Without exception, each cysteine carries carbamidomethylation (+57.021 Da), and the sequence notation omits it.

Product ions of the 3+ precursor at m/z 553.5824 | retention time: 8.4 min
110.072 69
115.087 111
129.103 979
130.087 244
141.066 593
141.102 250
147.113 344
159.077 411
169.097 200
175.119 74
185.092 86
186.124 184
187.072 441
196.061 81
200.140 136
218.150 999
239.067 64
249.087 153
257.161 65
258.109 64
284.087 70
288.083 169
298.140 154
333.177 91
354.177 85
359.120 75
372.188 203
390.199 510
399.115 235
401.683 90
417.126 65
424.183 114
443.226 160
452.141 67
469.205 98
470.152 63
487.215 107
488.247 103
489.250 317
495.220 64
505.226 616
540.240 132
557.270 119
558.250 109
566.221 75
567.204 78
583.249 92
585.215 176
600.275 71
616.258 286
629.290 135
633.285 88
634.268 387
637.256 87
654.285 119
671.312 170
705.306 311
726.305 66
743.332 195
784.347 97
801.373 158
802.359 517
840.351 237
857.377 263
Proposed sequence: ADAGKDANNPAEN(deam)GDAK (confidence 99%)
Calculated mass: 1657.7180 Da
Share of listed intensity explained: 74%
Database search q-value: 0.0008
From protein: Non-histone chromosomal protein HMG-17 (Hmgn2, P09602)
Protein's organism: Mus musculus
Observed mass: 1657.725 Da
Stretches of unproven order: A1-D2, G4-K5
Explained peaks: 129.103 [y1-H2O], 130.087 [y1-NH3], 141.102 [PA-CO internal], 147.113 [y1], 159.077 [a2], 169.097 [PA internal], 186.124 [GK internal], 187.072 [b2], 200.140 [y2-H2O], 218.150 [y2], 257.161 [AGK internal], 258.109 [b3], 288.083 [N(deam)GD internal], 298.140 [PAE internal], 333.177 [y3], 359.120 [N(deam)GDA internal], 372.188 [y4-H2O], 390.199 [y4], 401.683 [y8^2], 417.126 [EN(deam)GD internal], 443.226 [b5], 469.205 [b10-NH3^2], 487.215 [y5-H2O], 505.226 [y5], 540.240 [b6-H2O], 558.250 [b6], 585.215 [PAEN(deam)GD internal], 616.258 [y6-H2O], 629.290 [b7], 634.268 [y6], 705.306 [y7], 726.305 [b8-NH3], 743.332 [b8], 784.347 [y8-H2O], 802.359 [y8], 840.351 [b9-NH3], 857.377 [b9]

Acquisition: The origin of the sample is Mus musculus. Sample details: strain: C57BL/6J; material: isolated lung alveolar type 2 cells; genotype: Sftpc I73T knock-in (I73T/CreERT). The peptides result from digestion with trypsin. Instrument used: Q Exactive HF. Fragmentation used: HCD.